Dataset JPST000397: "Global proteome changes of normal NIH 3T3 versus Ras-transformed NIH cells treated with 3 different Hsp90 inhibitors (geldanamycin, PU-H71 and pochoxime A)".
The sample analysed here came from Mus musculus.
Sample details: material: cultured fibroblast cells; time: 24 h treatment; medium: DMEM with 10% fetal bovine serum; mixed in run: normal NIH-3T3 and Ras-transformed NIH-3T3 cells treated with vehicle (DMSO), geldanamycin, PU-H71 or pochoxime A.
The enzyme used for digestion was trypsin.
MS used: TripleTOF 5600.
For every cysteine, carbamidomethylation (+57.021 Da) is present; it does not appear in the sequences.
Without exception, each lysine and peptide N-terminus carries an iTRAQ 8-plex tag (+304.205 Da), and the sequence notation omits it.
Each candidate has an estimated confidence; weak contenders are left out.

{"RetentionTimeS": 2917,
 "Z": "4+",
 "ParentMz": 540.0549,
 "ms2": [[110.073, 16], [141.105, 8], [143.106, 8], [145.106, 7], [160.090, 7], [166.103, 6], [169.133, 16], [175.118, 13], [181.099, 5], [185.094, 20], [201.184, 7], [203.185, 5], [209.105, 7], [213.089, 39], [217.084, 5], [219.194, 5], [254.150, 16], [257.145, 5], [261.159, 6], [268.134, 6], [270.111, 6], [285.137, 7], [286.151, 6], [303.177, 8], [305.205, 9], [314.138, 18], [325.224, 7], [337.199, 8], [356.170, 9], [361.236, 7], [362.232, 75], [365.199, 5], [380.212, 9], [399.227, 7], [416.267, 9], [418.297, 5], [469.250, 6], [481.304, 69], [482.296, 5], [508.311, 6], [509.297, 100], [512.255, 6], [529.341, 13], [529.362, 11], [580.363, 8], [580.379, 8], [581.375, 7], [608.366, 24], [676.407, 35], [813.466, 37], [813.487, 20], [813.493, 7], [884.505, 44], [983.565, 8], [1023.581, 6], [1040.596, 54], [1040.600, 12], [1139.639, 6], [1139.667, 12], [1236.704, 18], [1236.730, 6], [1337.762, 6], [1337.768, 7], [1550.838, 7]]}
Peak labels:
509.30 b2
362.23 b1
481.30 a2
884.51 y7
813.47 y6
676.41 y5
608.37 b3
110.07 immonium H
254.15 int PVG
175.12 y1
529.34 y4
1139.67 y10
1040.60 y9
416.27 y3
356.17 int AHF
303.18 y2
983.57 y8
580.38 a3
399.23 y3-NH3
1337.77 y12
1023.58 y9-NH3
1236.73 y11
286.15 y2-NH3
261.16 int FL
469.25 int AHFL
Peptide matches: {"GFVPDTPVGVAHFLLQR": 0.99}
Formula: C94[13C]7H157N26[15N]O25
Precursor mass error: -6.7 ppm
Share of listed intensity explained: 58%
Backbone bonds with an ion: 15 of 16
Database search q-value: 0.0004
Order not fixed by the main ion series: P4-D5